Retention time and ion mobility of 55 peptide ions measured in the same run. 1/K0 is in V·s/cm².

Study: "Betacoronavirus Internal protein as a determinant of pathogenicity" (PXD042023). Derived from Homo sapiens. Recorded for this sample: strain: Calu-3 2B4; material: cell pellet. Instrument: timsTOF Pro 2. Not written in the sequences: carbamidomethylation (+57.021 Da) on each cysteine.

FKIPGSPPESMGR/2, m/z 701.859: 29.5 min, 1/K0 0.978
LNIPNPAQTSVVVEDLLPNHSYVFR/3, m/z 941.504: 52.0 min, 1/K0 1.103
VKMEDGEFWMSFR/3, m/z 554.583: 42.5 min, 1/K0 0.829
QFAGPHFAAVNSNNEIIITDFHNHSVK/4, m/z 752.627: 38.1 min, 1/K0 0.956
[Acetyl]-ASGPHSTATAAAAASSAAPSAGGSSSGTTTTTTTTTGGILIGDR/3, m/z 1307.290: 37.2 min, 1/K0 1.290
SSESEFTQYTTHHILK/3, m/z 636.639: 28.1 min, 1/K0 0.876
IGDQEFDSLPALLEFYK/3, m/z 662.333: 54.3 min, 1/K0 0.940
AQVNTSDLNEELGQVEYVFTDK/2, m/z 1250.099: 50.2 min, 1/K0 1.314
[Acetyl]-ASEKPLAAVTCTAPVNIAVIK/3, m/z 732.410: 45.4 min, 1/K0 1.058
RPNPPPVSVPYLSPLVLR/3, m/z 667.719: 45.8 min, 1/K0 0.967
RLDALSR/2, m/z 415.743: 11.9 min, 1/K0 0.783
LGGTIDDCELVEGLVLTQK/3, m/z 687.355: 48.4 min, 1/K0 0.942
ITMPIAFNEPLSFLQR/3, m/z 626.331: 53.7 min, 1/K0 0.886
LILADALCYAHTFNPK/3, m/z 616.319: 45.3 min, 1/K0 0.919
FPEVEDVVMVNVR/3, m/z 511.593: 45.1 min, 1/K0 0.796
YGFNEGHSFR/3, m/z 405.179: 20.4 min, 1/K0 0.755
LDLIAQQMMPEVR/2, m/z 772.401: 44.3 min, 1/K0 1.029
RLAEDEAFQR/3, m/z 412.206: 17.1 min, 1/K0 0.723
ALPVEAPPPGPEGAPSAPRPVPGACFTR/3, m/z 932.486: 38.0 min, 1/K0 1.016
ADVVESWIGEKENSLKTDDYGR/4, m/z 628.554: 37.8 min, 1/K0 0.904
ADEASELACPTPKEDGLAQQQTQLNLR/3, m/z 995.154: 36.0 min, 1/K0 1.069
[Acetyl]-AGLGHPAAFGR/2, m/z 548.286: 27.7 min, 1/K0 0.881
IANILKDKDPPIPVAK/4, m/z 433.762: 32.1 min, 1/K0 0.827
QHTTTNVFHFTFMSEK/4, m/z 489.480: 36.4 min, 1/K0 0.832
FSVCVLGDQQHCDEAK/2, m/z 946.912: 29.5 min, 1/K0 1.182
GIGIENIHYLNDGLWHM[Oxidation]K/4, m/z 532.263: 40.9 min, 1/K0 0.844
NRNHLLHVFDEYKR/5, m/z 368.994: 22.2 min, 1/K0 0.719
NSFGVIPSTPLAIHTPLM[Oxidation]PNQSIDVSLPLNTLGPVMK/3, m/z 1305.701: 53.9 min, 1/K0 1.210
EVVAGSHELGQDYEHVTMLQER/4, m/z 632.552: 33.8 min, 1/K0 0.872
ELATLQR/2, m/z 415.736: 17.1 min, 1/K0 0.760
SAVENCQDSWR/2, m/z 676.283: 18.0 min, 1/K0 0.919
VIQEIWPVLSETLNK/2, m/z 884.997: 50.5 min, 1/K0 1.129
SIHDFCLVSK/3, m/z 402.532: 27.0 min, 1/K0 0.714
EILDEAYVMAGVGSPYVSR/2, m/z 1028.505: 47.1 min, 1/K0 1.196
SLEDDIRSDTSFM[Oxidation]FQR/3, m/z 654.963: 39.7 min, 1/K0 0.853
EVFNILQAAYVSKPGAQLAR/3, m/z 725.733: 44.3 min, 1/K0 1.011
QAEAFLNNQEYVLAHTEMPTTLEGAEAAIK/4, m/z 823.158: 47.4 min, 1/K0 1.061
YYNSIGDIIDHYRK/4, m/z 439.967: 36.6 min, 1/K0 0.743
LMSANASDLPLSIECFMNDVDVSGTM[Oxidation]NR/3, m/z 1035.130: 54.5 min, 1/K0 1.068
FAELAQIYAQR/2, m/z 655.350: 37.5 min, 1/K0 0.949
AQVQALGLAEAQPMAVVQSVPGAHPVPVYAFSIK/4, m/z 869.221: 50.7 min, 1/K0 1.126
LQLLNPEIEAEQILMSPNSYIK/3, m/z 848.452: 55.0 min, 1/K0 1.062
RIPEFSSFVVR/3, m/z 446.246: 37.8 min, 1/K0 0.785
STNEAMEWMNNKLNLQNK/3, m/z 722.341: 38.4 min, 1/K0 0.896
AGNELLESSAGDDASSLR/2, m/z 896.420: 31.8 min, 1/K0 1.095
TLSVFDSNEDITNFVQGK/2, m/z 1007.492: 47.0 min, 1/K0 1.172
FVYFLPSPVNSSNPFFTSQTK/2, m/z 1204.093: 52.1 min, 1/K0 1.290
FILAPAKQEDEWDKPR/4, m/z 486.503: 30.7 min, 1/K0 0.830
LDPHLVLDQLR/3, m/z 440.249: 40.7 min, 1/K0 0.768
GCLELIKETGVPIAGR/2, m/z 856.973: 38.4 min, 1/K0 1.121
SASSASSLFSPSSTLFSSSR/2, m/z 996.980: 43.7 min, 1/K0 1.171
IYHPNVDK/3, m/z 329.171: 12.6 min, 1/K0 0.707
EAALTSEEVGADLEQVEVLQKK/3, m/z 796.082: 41.9 min, 1/K0 1.038
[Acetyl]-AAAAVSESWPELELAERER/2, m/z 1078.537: 47.0 min, 1/K0 1.275
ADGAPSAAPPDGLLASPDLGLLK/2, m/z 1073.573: 49.1 min, 1/K0 1.248